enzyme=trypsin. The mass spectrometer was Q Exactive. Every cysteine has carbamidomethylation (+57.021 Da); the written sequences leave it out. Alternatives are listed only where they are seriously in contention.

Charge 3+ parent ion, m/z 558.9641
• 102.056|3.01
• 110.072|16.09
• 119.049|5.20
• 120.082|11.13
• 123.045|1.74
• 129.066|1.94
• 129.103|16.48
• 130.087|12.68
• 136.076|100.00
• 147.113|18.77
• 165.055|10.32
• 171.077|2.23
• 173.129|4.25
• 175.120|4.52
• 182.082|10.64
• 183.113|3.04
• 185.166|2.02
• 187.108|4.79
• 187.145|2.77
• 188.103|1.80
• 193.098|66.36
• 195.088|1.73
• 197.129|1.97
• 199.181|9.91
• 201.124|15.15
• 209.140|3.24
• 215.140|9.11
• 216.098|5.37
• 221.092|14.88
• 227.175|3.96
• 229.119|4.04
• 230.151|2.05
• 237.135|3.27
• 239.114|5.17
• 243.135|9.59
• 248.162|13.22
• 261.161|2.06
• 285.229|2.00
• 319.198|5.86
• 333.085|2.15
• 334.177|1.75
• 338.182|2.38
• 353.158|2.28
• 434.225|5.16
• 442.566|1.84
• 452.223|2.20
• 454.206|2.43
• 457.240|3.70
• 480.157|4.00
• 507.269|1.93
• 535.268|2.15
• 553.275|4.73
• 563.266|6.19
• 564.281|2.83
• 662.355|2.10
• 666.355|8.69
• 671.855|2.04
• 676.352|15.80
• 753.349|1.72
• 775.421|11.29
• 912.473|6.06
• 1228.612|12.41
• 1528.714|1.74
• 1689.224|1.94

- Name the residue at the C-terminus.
  Lysine, symbol K.

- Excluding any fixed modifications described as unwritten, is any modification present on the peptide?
  Modifications to report: none.

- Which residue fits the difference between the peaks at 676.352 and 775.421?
  Observed difference: 99.069. Matching residue: valine (V). Residue mass: 99.068.

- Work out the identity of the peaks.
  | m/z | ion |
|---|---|
| 147.11 | y1 |
| 248.16 | y2 |
| 319.20 | y3 |
| 434.23 | y4 |
| 563.27 | y5 |
| 676.35 | y6 |
| 775.42 | y7 |
| 912.47 | y8 |
| 507.27 | y9(2+) |
| 564.28 | y10(2+) |
| 1228.61 | y11 |
| 221.09 | b2 |
| 334.18 | b3 |
| 662.36 | b6 |
| 129.10 | y1-H2O |
| 130.09 | y1-NH3 |
| 230.15 | y2-H2O |
| 193.10 | a2 |
| 187.15 | LT-CO internal |
| 188.10 | TN-CO internal |
| 197.13 | LT-H2O internal |
| 199.18 | IL-CO internal |
| 209.14 | HV-CO internal |
| 215.14 | LT internal |
| 216.10 | TN internal |
| 227.18 | IL internal |
| 237.14 | HV internal |
| 239.11 | TH internal |
| 243.14 | IE internal |
| 338.18 | THV internal |
| 353.16 | NTH internal |
| 452.22 | NTHV internal |
| 454.21 | TNTH internal |
| 102.06 | Imm-E |
| 110.07 | Imm-H |
| 136.08 | Imm-Y |

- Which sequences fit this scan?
  GYILTNTHVIEDATK
Match probability: 99%

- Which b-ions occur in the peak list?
  b2, b3 and b6.